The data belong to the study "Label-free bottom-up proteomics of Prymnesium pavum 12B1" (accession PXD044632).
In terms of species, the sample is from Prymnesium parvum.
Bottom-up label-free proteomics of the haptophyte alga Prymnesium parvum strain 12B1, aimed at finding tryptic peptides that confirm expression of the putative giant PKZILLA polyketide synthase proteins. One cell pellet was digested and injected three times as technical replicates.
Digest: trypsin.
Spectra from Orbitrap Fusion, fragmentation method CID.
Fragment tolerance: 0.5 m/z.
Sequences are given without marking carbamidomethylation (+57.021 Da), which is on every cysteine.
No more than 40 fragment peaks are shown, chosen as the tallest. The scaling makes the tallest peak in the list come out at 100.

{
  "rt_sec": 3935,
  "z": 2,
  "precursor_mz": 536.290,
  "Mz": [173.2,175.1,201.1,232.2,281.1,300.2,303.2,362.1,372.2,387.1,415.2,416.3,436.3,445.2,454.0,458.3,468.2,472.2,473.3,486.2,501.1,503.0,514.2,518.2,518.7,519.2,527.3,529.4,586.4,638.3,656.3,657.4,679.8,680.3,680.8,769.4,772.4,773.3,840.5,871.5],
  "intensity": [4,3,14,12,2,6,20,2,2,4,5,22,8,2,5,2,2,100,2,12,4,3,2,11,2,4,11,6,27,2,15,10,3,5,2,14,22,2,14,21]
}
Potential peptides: {"AEVDAGLLAGR": "99%"}
Chemical formula: C45H78N14O16; Explained intensity: 63%; Protein match: Methenyltetrahydrofolate cyclohydrolase (AB1Y20_004693, A0AB34IZI8); Protein positions: 19-29; Species: Prymnesium parvum; Stretches of unproven order: A1-E2
Assigned peaks: {"586.4": "y6", "416.3": "y4", "772.4": "y8", "871.5": "y9", "303.2": "y3", "656.3": "b7", "840.5": "b9", "201.1": "b2", "769.4": "b8", "232.2": "y2", "486.2": "b5", "527.3": "prec-H2O²⁺", "657.4": "y7", "436.3": "y9²⁺", "529.4": "y5", "300.2": "b3", "415.2": "b4", "173.2": "a2", "387.1": "a4", "175.1": "y1", "638.3": "b7-H2O", "468.2": "b5-H2O", "458.3": "a5", "773.3": "y8 M+1"}